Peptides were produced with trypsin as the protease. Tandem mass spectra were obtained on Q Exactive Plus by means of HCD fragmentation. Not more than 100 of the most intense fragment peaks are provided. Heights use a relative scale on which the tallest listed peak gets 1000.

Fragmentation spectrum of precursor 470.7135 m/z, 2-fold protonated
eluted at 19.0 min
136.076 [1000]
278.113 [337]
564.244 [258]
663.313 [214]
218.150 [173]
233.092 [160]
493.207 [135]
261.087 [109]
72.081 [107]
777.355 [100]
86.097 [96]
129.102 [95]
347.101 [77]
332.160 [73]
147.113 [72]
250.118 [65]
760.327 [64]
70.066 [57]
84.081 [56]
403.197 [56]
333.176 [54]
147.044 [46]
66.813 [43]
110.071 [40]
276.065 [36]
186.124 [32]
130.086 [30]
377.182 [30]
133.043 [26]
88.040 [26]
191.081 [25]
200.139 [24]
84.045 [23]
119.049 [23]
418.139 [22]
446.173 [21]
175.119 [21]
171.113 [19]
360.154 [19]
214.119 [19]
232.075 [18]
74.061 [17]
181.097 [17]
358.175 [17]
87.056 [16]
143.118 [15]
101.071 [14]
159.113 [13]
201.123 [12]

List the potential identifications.
YNVAC[+57.0215]DAK
Estimated probability: 99%

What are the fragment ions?
72.081 -> imm V; 84.081 -> imm K-17; 87.056 -> imm N; 88.040 -> imm D; 129.102 -> y1-18; 130.086 -> y1-17; 133.043 -> imm C(cam); 136.076 -> imm Y; 143.118 -> int(VA-28); 147.113 -> y1; 171.113 -> int(VA); 186.124 -> int(NV-28); 200.139 -> y2-18; 201.123 -> y2-17; 214.119 -> int(NV); 218.150 -> y2; 232.075 -> int(AC[+57.0215]); 250.118 -> a2; 261.087 -> b2-17; 276.065 -> int(C[+57.0215]D); 278.113 -> b2; 332.160 -> y6(2+); 333.176 -> y3; 347.101 -> int(AC[+57.0215]D); 360.154 -> b3-17; 377.182 -> b3; 418.139 -> int(AC[+57.0215]DA); 446.173 -> int(VAC[+57.0215]D); 493.207 -> y4; 564.244 -> y5; 663.313 -> y6; 760.327 -> y7-17; 777.355 -> y7

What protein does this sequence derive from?
Thioredoxin-like protein (GL50803_009355, A8BT25, Giardia intestinalis), residues 78 to 85.